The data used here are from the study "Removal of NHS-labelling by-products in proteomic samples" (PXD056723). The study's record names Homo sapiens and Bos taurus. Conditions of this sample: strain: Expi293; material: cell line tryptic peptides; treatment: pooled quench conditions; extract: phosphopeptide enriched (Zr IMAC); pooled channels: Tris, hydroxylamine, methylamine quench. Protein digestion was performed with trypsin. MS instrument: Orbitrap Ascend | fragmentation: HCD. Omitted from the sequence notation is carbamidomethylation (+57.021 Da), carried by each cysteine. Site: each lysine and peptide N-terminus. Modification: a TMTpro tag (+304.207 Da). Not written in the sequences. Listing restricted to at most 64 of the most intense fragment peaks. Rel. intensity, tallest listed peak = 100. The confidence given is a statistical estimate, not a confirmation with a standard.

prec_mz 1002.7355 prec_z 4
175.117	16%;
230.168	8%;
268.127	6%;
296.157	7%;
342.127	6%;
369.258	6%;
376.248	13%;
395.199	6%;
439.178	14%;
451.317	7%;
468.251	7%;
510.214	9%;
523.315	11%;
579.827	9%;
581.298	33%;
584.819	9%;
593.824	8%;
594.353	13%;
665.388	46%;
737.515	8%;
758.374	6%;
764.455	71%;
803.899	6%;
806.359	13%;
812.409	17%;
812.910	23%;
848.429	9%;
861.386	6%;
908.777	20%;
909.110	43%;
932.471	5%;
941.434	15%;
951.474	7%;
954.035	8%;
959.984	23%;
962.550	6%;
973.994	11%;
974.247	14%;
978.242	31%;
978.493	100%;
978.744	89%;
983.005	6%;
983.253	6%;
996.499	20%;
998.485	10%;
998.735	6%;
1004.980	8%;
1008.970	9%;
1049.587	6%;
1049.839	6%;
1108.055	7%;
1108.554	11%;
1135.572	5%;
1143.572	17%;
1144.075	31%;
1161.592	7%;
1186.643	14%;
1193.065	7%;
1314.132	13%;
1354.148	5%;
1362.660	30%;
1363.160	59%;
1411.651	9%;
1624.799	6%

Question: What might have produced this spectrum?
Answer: AFAAVPTSHPPEDAPAQPPTPGPAAS[Phospho]PEQLSFRER (confidence 99%)

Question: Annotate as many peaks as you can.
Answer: y1+ = 175.117, int(PPT) = 296.157, int(PED) = 342.127, b1+ = 376.248, int(PPED) = 439.178, y7++ = 468.251, int(PPEDA) = 510.214, b2+ = 523.315, y9++ = 581.298, b9-H2O++ = 584.819, b9++ = 593.824, b3+ = 594.353, b4+ = 665.388, b5+ = 764.455, b13-H2O++ = 803.899, y15-H3PO4++ = 812.409, b13++ = 812.910, b14++ = 848.429, b16++ = 932.471, y26+++ = 941.434, y18-H3PO4++ = 959.984, b7+ = 962.550, parent-H3PO4++++ = 978.242, parent-H3PO4++++ 13C = 978.493, parent-H3PO4++++ 13C2 = 978.744, b17++ = 996.499, parent-NH3++++ = 998.485, parent-NH3++++ 13C = 998.735, y18++ = 1008.970, b8+ = 1049.587, y21-H3PO4++ = 1108.055, y21-H3PO4++ 13C = 1108.554, b20-NH3++ = 1135.572, y9-H2O+ = 1143.572, b20++ = 1144.075, y9+ = 1161.592, b9+ = 1186.643, y25-H3PO4++ = 1314.132, y26-H3PO4++ = 1362.660, y26-H3PO4++ 13C = 1363.160, y26++ = 1411.651

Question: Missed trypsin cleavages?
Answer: Number missed: 1, directly after R33.